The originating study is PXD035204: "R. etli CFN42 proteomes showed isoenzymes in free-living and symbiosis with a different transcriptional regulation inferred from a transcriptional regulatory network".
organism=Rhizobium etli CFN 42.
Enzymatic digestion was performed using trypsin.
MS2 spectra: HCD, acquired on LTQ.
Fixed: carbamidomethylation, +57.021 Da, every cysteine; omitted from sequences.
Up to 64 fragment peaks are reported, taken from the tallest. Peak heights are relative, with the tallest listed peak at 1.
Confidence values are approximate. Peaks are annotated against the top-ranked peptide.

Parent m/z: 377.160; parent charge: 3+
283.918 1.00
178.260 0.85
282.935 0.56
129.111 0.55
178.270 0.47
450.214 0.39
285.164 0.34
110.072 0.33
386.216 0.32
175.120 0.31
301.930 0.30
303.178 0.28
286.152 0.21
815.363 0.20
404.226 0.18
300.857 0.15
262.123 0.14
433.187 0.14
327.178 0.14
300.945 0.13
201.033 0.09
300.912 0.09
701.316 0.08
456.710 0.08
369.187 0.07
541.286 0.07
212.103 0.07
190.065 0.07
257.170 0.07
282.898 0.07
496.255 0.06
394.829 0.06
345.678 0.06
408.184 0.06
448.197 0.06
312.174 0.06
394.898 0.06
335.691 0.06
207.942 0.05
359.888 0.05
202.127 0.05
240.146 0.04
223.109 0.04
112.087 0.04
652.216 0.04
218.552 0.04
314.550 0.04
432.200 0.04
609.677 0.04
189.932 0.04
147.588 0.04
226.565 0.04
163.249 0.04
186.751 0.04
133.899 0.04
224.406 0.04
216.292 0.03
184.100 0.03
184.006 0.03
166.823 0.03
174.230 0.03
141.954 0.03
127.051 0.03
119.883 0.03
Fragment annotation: {"175.120": "y1", "303.178": "y2", "404.226": "y3", "541.286": "y4", "701.316": "y5", "815.363": "y6", "408.184": "y6++", "456.710": "y7++", "286.152": "y2-NH3", "386.216": "y3-H2O", "448.197": "y7-NH3++", "190.065": "a2", "110.072": "H immonium", "112.087": "R-NH3 immonium"}
Peptide candidates:
#1 GCPNCHTQR - 0.99
Modified residues: only the fixed ones
Monoisotopic mass: 1128.4553 Da
Explained intensity: 25%
Bond coverage: 7 of 8
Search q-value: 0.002
Protein: Uncharacterized protein (RHE_CH00443, Q2KD22)
Location: 246-254
Protein's organism: Rhizobium etli
Measured neutral mass: 1128.458 Da
Order taken from the database: G1-C2